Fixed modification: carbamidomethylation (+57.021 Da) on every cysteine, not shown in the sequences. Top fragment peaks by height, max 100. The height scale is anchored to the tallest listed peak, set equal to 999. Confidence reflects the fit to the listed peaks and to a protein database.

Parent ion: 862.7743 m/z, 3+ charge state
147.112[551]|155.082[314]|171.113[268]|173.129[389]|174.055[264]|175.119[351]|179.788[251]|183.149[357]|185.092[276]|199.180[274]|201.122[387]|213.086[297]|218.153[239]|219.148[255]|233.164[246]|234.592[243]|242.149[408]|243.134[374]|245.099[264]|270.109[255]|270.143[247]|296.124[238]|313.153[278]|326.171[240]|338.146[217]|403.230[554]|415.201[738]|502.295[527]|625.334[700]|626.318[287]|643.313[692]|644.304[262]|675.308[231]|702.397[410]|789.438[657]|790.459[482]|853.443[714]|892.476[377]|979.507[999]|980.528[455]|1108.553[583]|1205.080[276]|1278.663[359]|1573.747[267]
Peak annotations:
147.112	y1 +K
218.153	y2 +A
403.230	y4 +NA
502.295	y5 +V
789.438	y8 +SSL
979.507	y9 +W(+3.99)
1108.553	y10 +E
1278.663	y12 +GL
326.171	b3 +LDP
643.313	b6 +GLM(+15.99)
853.443	b8 +PL
201.122	a2
242.149	int(AGL)
270.109	int(DPG)
415.201	int(PGLM(+15.99))
625.334	int(PGLM(+15.99)PL)
Matches: {"LDPGLM(+15.99)PLPDTAAGLEW(+3.99)SSLVNAAK": "40%", "anything else": "60%"}
Observed mass: 2585.301 Da

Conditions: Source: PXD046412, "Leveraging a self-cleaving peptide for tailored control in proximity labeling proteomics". In terms of species, the sample is from Homo sapiens. Conditions of this sample: material: cells; extract: streptavidin pull-down of biotinylated proteins. Enzyme: trypsin. Instrument: Q Exactive HF. Multiply charged fragments may be listed at their singly charged m/z, since the data were charge-deconvoluted.